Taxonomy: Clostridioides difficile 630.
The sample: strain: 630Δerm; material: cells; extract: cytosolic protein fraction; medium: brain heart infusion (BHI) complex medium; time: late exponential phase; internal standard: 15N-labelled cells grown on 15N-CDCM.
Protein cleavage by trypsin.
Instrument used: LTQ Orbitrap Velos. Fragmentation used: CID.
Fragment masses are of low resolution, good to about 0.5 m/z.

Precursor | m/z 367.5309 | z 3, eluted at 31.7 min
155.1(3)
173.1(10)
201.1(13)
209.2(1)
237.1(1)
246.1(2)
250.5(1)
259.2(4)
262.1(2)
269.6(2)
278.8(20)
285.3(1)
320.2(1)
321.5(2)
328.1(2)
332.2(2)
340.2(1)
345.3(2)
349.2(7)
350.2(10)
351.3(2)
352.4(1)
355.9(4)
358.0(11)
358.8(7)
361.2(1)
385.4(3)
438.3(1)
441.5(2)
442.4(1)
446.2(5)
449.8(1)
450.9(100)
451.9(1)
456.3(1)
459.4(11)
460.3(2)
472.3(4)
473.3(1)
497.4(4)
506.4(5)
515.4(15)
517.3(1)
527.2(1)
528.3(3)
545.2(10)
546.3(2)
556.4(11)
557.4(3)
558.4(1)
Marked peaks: 173.1 a2, 201.1 b2, 278.8 y5++, 385.4 y7++, 446.2 b4, 450.9 y8++, 459.4 y4, 460.3 y4 13C, 515.4 y9++, 528.3 b5-NH3, 545.2 b5, 546.3 b5 13C, 556.4 y5, 557.4 y5 13C
Potential peptides: {"AEMNVPPSKK": "very strong, 99%"}
Modifications: none
Elemental formula: C47H81N13O15S
Calculated monoisotopic mass: 1099.5696 Da
Mass error: +1.2 ppm
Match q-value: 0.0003
Observed mass: 1099.571 Da
Residues whose order the peaks leave open: P7-K10